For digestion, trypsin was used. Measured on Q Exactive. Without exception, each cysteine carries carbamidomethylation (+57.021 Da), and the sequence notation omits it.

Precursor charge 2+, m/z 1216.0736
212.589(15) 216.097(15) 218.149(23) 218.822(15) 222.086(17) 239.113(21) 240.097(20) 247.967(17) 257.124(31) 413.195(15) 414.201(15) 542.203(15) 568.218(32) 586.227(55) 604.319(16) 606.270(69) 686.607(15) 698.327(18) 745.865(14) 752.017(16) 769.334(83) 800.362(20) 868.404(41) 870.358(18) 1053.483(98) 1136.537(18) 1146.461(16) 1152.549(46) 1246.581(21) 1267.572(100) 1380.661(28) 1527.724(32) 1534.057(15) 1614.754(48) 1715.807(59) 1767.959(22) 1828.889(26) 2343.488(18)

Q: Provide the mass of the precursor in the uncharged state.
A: Applying (m/z − 1.00728) × 2 yields 2430.133 Da.

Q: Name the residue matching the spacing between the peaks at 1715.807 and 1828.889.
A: Measured gap 113.082 versus residue mass 113.084: a match to leucine or isoleucine (L/I).

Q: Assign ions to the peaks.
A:
1267.572 y12
1053.483 y10
769.334 y7
606.270 y6
1715.807 y16
586.227 b5-NH3
1614.754 y15
1152.549 y11
868.404 y8
1527.724 y14
257.124 b2
1380.661 y13
1828.889 y17
218.149 y2
239.113 b2-H2O
800.362 b7-NH3
240.097 b2-NH3
698.327 b6-H2O
216.097 int NT

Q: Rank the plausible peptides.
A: QQMNTLTSFIDVGQVYGSDEAK, 0.99